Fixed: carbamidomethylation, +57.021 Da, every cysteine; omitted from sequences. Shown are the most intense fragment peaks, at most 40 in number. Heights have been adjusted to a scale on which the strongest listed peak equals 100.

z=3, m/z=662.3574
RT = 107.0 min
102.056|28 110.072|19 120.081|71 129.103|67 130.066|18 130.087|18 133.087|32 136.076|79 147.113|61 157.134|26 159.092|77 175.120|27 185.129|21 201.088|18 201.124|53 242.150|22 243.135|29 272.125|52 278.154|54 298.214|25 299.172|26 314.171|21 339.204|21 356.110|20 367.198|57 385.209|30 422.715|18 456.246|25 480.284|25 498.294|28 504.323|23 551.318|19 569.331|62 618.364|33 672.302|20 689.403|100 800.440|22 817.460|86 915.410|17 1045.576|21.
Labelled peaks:
147.113	y1 +K
278.154	y2 +M
504.323	y4 +LI
618.364	y5 +N
689.403	y6 +A
817.460	y7 +Q
1045.576	y9 +DI
201.088	b2 +EA
272.125	b3 +A
385.209	b4 +L
498.294	b5 +L
569.331	b6 +A
129.103	y1-H2O
130.087	y1-NH3
800.440	y7-NH3
367.198	b4-H2O
480.284	b5-H2O
551.318	b6-H2O
102.056	a1
157.134	int AL-CO
185.129	int AL
242.150	int IQ
243.135	int LE
298.214	int ALL
299.172	int ANL
314.171	int ALE
Proposed peptide: EAALLALEEDIQANLIMK - 99%
Elemental formula: C87H149N21O29S
Cleavages seen: 12 of 17
Neutral mass: 1984.050 Da

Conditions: This one is from Homo sapiens. Sample details: material: kidney tissue; method: LC-MS/MS, Q Exactive HF. The peptides result from digestion with trypsin. The fragmentation method was HCD.